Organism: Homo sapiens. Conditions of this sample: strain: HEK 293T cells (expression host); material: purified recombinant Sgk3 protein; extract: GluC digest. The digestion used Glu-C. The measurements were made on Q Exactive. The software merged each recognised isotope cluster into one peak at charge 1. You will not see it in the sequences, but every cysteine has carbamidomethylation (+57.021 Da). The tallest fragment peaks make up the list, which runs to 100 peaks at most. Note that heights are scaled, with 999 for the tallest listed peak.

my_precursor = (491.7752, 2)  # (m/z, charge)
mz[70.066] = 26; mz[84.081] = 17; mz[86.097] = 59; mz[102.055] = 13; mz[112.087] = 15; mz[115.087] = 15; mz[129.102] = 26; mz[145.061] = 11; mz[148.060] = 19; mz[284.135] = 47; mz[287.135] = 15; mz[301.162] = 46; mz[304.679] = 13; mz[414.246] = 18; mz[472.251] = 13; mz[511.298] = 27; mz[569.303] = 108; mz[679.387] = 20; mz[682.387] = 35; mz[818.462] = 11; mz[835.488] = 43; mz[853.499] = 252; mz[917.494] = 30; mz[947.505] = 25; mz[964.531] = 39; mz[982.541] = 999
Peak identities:
  982.54 parent
  569.30 y5
  86.10 L/I immonium
  284.14 b3-NH3
  301.16 b3
  835.49 b8
  682.39 y6
  511.30 b5
  70.07 P immonium
  679.39 b7
  148.06 y1
  414.25 b4
  287.14 y2-NH3
  112.09 R-NH3 immonium
  102.06 E immonium
  472.25 y4
  304.68 b6^2
  145.06 b2
  818.46 b8-NH3
Candidates, best first:
  GSRLPPARE, near certain
Mods: none | Formula: C41H71N15O13 | Monoisotopic mass: 981.5356 Da | Bond coverage: 7 of 8 | Species: Homo sapiens | Precursor neutral mass: 981.536 Da | Order taken from the database: G1-S2